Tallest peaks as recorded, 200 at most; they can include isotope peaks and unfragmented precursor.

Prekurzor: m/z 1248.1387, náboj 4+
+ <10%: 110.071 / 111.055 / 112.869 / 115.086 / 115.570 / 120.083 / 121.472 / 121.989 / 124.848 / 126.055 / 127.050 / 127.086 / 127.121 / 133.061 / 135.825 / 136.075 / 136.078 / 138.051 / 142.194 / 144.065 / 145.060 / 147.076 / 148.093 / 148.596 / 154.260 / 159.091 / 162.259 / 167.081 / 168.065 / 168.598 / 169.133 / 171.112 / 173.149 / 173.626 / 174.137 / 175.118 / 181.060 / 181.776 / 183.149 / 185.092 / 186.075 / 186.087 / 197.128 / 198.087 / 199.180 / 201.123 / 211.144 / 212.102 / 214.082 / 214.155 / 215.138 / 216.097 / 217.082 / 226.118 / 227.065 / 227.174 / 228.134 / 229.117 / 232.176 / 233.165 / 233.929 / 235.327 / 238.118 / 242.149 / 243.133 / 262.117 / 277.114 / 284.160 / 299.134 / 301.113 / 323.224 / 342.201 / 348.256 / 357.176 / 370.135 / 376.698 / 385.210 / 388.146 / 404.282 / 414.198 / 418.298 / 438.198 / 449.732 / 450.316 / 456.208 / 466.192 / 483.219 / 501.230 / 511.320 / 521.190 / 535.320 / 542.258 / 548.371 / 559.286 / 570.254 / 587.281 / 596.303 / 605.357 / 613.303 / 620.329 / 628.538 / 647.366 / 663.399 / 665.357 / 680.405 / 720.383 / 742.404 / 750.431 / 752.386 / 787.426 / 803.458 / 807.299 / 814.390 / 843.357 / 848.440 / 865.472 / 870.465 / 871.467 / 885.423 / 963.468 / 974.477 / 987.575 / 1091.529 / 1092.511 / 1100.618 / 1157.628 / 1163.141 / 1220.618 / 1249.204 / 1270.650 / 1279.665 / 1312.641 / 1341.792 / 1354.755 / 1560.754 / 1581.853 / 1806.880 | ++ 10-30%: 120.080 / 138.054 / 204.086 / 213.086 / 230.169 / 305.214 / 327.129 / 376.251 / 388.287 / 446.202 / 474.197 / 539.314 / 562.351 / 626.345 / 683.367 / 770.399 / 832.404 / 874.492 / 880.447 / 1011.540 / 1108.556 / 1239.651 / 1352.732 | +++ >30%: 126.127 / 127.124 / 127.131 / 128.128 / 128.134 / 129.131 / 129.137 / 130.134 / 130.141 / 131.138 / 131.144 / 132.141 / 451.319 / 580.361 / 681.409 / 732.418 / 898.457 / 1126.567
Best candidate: (tmtpro)-AYSGSQIDILIDQGK(tmtpro)DDEFLSNGQLLPDNFIAAC(triox)TEK(tmtpro) - 40%; or none of these - 60%
Explained peaks:
y1 +K(tmtpro) 451.32
y2 +E 580.36
y3 +T 681.41
y4 +C(triox) 832.40
y6 +AA 974.48
y11 1560.75
b1 +(tmtpro)-A 376.25
b2 +Y 539.31
b3 +S 626.35
b4 +G 683.37
b5 +S 770.40
b6 +Q 898.46
b7 +I 1011.54
b8 +D 1126.57
b9 +I 1239.65
b10 +L 1352.73
y2-H2O 562.35
y3-H2O 663.40
y4-H2O 814.39
y5-H2O 885.42
b4-H2O 665.36
b5-H2O 752.39
b6-H2O 880.45
b8-H2O 1108.56
b18-NH3++ 1270.65
a1 348.26
a2 511.32
a5 742.40
a6 870.47
SG-H2O internal 127.05
SG internal 145.06
LP-CO internal 183.15
PD-CO internal 185.09
QG internal 186.09
SQ-H2O internal 198.09
IL-CO internal 199.18
LS internal 201.12
LP internal 211.14
PD internal 213.09
QI-CO internal 214.16
SQ internal 216.10
IL internal 227.17
ID internal 229.12
QI internal 242.15
NF internal 262.12
DQG internal 301.11
PDN internal 327.13
IDI internal 342.20
QID internal 357.18
IDQG internal 414.20
PDNF internal 474.20
PDNFI internal 587.28
GK(tmtpro)D internal 605.36
GK(tmtpro)DD internal 720.38
imm. F 120.08
imm. Y 136.08
cleaved tag 305.21
tag reporter 126.13
tag reporter 127.12
tag reporter 127.12
tag reporter 127.13
tag reporter 128.13
tag reporter 128.13
tag reporter 129.13
tag reporter 129.14
tag reporter 130.13
tag reporter 130.14
tag reporter 131.14
tag reporter 131.14
tag reporter 132.14

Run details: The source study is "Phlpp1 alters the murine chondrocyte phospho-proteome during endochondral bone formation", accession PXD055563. The sample originates from Mus musculus. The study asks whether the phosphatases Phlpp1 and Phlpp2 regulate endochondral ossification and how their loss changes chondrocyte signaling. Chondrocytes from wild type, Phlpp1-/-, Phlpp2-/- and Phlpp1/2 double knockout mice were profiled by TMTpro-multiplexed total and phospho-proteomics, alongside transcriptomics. The sample: material: chondrocytes; extract: total protein (unenriched); fraction: 10. The digestion used trypsin. Instrument | Orbitrap Fusion Lumos.